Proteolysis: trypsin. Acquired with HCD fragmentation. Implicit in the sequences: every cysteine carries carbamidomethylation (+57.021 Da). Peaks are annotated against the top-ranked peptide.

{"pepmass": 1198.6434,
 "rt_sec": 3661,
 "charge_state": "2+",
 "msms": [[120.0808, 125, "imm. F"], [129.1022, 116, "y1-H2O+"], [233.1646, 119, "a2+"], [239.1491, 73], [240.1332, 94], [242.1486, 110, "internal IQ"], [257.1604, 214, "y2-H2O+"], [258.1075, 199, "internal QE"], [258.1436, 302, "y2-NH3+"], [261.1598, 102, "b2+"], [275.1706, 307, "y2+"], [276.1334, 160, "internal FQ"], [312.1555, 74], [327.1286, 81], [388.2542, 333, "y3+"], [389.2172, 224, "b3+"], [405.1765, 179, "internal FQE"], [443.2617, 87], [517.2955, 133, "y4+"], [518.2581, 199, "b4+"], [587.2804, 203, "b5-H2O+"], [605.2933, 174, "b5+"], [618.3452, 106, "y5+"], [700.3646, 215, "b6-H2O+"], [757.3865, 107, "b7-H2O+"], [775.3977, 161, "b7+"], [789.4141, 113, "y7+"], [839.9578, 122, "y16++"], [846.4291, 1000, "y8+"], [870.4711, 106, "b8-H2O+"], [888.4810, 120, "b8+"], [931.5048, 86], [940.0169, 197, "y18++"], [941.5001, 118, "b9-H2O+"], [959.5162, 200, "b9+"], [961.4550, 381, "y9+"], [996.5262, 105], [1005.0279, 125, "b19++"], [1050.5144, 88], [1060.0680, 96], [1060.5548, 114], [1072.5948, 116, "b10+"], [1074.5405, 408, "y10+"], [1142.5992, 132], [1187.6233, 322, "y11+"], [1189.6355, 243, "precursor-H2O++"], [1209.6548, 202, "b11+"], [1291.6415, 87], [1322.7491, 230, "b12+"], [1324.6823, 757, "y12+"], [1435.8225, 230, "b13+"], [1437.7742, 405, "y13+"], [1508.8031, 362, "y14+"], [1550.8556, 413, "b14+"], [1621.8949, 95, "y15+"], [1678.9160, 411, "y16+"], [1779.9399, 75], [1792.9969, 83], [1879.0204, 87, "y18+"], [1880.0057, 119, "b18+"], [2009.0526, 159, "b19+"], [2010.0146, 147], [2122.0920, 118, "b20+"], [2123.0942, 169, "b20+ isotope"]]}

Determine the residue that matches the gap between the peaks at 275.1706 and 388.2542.
Measured gap 113.0836 versus residue mass 113.0841: a match to leucine or isoleucine (L/I).

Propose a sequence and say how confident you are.
IFQESIGLAIHLLDGGNTEIQK (0.99)

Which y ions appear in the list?
y2, y3, y4, y5, y7, y8, y9, y10, y11, y12, y13, y14, y15, y16 and y18.

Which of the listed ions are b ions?
b2, b3, b4, b5, b7, b8, b9, b10, b11, b12, b13, b14, b18, b19 and b20.